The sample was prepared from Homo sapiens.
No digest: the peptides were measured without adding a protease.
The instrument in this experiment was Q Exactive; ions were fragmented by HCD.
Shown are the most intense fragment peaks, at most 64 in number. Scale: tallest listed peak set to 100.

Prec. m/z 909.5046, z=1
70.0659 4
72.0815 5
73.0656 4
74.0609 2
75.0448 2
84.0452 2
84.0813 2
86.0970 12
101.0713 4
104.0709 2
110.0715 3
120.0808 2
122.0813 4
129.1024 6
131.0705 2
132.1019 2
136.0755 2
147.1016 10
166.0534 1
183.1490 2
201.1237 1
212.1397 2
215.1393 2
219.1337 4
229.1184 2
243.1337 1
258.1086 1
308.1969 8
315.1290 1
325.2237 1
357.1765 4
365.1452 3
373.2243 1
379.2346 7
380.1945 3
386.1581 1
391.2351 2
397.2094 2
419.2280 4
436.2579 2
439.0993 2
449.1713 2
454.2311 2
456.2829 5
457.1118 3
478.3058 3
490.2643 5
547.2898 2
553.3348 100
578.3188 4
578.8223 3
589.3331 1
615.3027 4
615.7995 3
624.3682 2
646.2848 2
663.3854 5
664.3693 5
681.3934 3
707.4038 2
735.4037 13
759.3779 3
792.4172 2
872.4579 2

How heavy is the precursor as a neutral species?
First m/z − 1.00728, then × 1: 908.497 Da.

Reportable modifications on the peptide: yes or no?
No reportable modification.

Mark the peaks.
y5 456.28
y6 +P 553.33
y7 +Q 681.39
b2 +VE 229.12
b3 +Q 357.18
b4 +P 454.23
b6 +PL 664.37
b7 +A 735.40
b8 +G 792.42
a2 201.12
a7 707.40
internal EQ 258.11
internal PPL 308.20
internal PPLA 379.23
internal QPPL 436.26
imm(P) 70.07
imm(V) 72.08
imm(E-H2O) 84.05
imm(L/I) 86.10
imm(Q) 101.07

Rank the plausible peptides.
VEQPPLAGV (very strong)

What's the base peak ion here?
m/z 553.3348 is identified as y6, representing the last 6 residues (PPLAGV), charge 1+.

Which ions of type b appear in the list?
b2, b3, b4, b6, b7 and b8.

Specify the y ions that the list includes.
y5, y6 and y7.

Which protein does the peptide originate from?
Nuclear factor of activated T-cells, cytoplasmic 2 (NFATC2, Q13469), residues 137 to 145.